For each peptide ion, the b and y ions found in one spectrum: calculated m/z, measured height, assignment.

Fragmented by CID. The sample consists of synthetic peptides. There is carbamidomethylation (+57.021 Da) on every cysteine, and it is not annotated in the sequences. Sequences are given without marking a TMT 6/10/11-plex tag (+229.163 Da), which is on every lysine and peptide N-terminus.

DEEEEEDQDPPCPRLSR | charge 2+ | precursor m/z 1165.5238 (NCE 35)
861.368 10 b5
982.525 909 y8
990.410 20 b6
993.429 50 y16^2+
1105.437 110 b7
1225.611 40 y10
1348.523 999 b9

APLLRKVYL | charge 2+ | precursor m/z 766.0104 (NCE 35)
301.207 372 b1
511.344 93 b3
569.397 302 b6^2+
615.910 372 y8^2+
618.931 999 b7^2+
624.428 93 b4
700.463 697 b8^2+
751.492 163 y4
780.529 93 b5
907.593 93 y5
1020.677 46 y6
1230.814 813 y8

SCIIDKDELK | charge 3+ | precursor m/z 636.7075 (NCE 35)
317.202 40 b1
376.276 120 y1
477.233 70 b2
489.360 160 y2
545.847 999 y5^2+
588.347 90 b6^2+
590.317 80 b3
603.361 100 y6^2+
618.402 350 y3
645.860 539 b7^2+
659.903 100 y7^2+
703.401 70 b4
710.381 280 b8^2+
716.445 90 y8^2+
733.429 70 y4
766.923 120 b9^2+
796.460 130 y9^2+
818.428 639 b5
1090.687 20 y5
1205.714 10 y6
1290.713 10 b7

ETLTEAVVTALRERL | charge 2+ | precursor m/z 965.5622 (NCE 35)
359.213 20 b1
417.246 10 y3
460.260 20 b2
573.347 30 y4
628.870 10 y11^2+
674.392 30 b4
679.394 60 y12^2+
686.431 20 y5
735.936 70 y13^2+
757.468 709 y6
786.459 120 y14^2+
803.435 70 b5
821.964 70 b13^2+
858.516 30 y7
874.472 80 b6
900.015 999 b14^2+
973.540 40 b7
1056.652 10 y9
1072.609 30 b8
1127.690 40 y10
1173.656 50 b9
1256.732 10 y11
1357.780 20 y12
1470.864 10 y13
1513.879 30 b12
1571.911 10 y14
1642.921 30 b13

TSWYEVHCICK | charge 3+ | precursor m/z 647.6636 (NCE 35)
188.642 20 y1^2+
331.218 70 b1
376.276 490 y1
405.214 170 y4^2+
418.250 40 b2
473.744 689 y5^2+
523.278 450 y6^2+
536.306 989 y2
566.785 699 b7^2+
587.799 220 y7^2+
604.329 370 b3
669.331 100 y8^2+
703.342 360 b9^2+
762.370 20 y9^2+
767.393 160 b4
783.358 240 b10^2+
805.886 180 y10^2+
809.421 999 y4
896.435 789 b5
946.480 230 y5
995.504 779 b6
1045.548 80 y6
1132.562 40 b7
1174.591 50 y7

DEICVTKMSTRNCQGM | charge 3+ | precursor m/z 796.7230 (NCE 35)
345.197 154 b1
474.240 154 b2
587.324 77 b3
609.212 38 y5
652.868 192 b7^2+
718.388 538 b8^2+
721.349 230 y10^2+
747.354 500 b4
761.904 154 b9^2+
765.313 999 y6
771.873 154 y11^2+
812.428 77 b10^2+
821.407 77 y12^2+
846.423 77 b5
890.479 77 b11^2+
901.423 154 y13^2+
947.471 77 b6
953.393 115 y8
957.965 307 y14^2+
1022.486 384 y15^2+
1027.515 38 b13^2+
1084.433 230 y9
1435.769 38 b8

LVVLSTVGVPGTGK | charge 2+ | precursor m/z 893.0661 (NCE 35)
343.254 50 b1
376.276 10 y1
433.297 30 y2
442.323 100 b2
534.345 20 y3
541.391 130 b3
591.366 20 y4
654.475 150 b4
688.419 999 y5
741.507 90 b5
787.488 70 y6
842.555 80 b6
844.509 340 y7
941.623 140 b7
943.577 100 y8
998.645 230 b8
1044.625 80 y9
1097.713 529 b9
1131.657 150 y10
1244.741 110 y11
1343.810 70 y12
1442.878 40 y13